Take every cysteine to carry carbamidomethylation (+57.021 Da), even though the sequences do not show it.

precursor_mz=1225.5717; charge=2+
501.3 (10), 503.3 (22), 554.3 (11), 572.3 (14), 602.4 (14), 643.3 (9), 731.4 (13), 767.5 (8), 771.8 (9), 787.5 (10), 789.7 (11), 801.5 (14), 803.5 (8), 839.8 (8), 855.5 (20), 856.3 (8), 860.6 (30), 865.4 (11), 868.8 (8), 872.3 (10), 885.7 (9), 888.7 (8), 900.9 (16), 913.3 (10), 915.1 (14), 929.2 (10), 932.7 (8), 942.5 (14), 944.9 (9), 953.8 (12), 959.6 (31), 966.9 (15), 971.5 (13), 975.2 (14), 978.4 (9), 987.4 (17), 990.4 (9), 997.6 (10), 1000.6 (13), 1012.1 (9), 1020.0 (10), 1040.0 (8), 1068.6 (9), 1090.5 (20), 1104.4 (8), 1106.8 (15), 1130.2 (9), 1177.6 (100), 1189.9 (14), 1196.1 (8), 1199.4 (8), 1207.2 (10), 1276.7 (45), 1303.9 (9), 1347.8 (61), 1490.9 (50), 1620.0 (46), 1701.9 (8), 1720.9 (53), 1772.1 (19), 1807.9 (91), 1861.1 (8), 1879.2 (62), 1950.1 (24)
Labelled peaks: y5 (503.3) | y6 +V (602.4) | y7 +E (731.4) | y8 +E (860.6) | y9 +V (959.6) | y10 +M (1090.5) | y11 +S (1177.6) | y12 +V (1276.7) | y13 +A (1347.8) | y14 +E(me) (1490.9) | y15 +E (1620.0) | y16 +T (1720.9) | y17 +S (1807.9) | y18 +A (1879.2) | y19 +A (1950.1) | y20++ +Q (1040.0) | b5 (501.3) | b6 +A (572.3) | b7 +A (643.3) | y18-H2O (1861.1) | b6-H2O (554.3) | b17-H2O (1701.9) | a9 (803.5) | a10 (932.7) | b10-H2O or y9-NH3 (942.5)
Putative peptide: AADDQAASTEE(me)AVSMVEEVAGISR (0.85)
Chemical formula: C99H164N28O42S
Precursor mass error: +0.4 ppm
Bonds covered: 16 of 23
Observed mass: 2449.129 Da
Stretches of unproven order: A1-D4, A20-R24

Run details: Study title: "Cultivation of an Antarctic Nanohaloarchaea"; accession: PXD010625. The sample: run type: fraction series; organism: Candidatus Nanohaloarchaeum antarcticus with Halorubrum lacusprofundi (enrichment co-culture); material: cells (whole cell protein extract); extract: SDS-PAGE gel slice, in-gel trypsin digest; fraction: gel slice 175-315 kDa. Proteolytic enzyme: trypsin. The mass spectrometer was Orbitrap Fusion Lumos. Expect fragment mass errors of up to 0.5 m/z.